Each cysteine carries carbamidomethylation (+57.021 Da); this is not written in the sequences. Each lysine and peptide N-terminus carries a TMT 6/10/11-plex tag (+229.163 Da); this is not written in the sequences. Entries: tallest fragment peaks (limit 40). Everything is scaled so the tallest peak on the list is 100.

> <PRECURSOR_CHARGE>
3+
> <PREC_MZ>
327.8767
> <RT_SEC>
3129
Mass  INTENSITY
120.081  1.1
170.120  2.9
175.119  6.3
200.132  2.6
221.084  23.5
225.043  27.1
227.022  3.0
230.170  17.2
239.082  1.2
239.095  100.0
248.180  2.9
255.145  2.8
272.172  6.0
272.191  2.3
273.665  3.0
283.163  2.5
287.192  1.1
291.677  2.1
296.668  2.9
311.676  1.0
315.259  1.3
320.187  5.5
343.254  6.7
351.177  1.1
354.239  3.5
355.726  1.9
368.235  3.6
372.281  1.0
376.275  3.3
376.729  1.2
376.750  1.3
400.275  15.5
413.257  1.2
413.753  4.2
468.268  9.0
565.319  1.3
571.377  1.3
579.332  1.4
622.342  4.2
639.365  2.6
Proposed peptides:
1. LGPGRPR: 0.95
Modifications: only the fixed ones; Elemental formula: C40[13C]4H77N14[15N]O10; Monoisotopic mass: 980.6082 Da; Precursor error: +0.0 ppm; Explained intensity: 31%; Bond coverage: 4 of 6; Order not shown by the fragments: P3-R5
Assignments: 175.119: y(1); 272.172: y(2); 291.677: y(5)(2+); 639.365: y(6); 320.187: y(6)(2+); 343.254: b(1); 400.275: b(2); 355.726: b(5)(2+); 255.145: y(2)-NH3; 468.268: y(4)-NH3; 565.319: y(5)-NH3; 283.163: y(5)-NH3(2+); 622.342: y(6)-NH3; 311.676: y(6)-NH3(2+); 315.259: a(1); 372.281: a(2); 230.170: tag ion

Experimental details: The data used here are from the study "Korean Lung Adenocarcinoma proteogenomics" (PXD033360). The sample originates from Homo sapiens. Conditions of this sample: material: lung tissue; clinical group: never-smoker lung adenocarcinoma without EGFR or ALK alteration; extract: tryptic peptides, high-pH reversed-phase fraction, global proteome; fraction: 12. Protease: trypsin. The instrument was Q Exactive, and the fragmentation method was HCD.